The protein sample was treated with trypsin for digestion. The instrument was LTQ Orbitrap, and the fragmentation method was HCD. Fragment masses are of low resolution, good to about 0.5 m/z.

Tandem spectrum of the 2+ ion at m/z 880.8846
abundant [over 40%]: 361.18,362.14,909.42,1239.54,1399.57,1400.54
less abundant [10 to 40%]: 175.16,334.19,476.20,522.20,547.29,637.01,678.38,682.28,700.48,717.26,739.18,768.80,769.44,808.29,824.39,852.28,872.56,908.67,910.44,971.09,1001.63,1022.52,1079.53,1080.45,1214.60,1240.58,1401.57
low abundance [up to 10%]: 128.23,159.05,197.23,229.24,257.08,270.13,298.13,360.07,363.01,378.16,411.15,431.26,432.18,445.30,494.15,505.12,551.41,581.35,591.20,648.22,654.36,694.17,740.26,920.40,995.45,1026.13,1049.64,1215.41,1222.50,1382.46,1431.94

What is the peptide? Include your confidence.
[Gln->pyro-Glu]-QLHC[Carbamidomethyl]C[Carbamidomethyl]GITNFADWR
How sure: 0.99

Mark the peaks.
{"361.18": "y2", "1400.54": "b12", "1399.57": "y11", "909.42": "y7", "1239.54": "y10", "1079.53": "y9", "739.18": "b6", "682.28": "b5", "808.29": "y6", "852.28": "b7", "768.80": "y12^2", "1240.58": "y10 M+1", "1401.57": "b12 M+1", "334.19": "a3", "910.44": "y7 M+1", "522.20": "b4", "175.16": "y1", "1080.45": "y9 M+1", "1022.52": "y8", "476.20": "y3", "700.48": "y11^2", "1214.60": "b10", "547.29": "y4", "740.26": "b6 M+1", "505.12": "b4-NH3", "1382.46": "b12-H2O or y11-NH3", "494.15": "a4", "197.23": "a2", "694.17": "y5", "159.05": "imm W", "1215.41": "b10 M+1", "1222.50": "y10-NH3"}

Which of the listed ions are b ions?
b4, b5, b6, b7, b10 and b12.

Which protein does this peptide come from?
Tetraspanin (tspan3a, Q4V915), residues 144 to 157.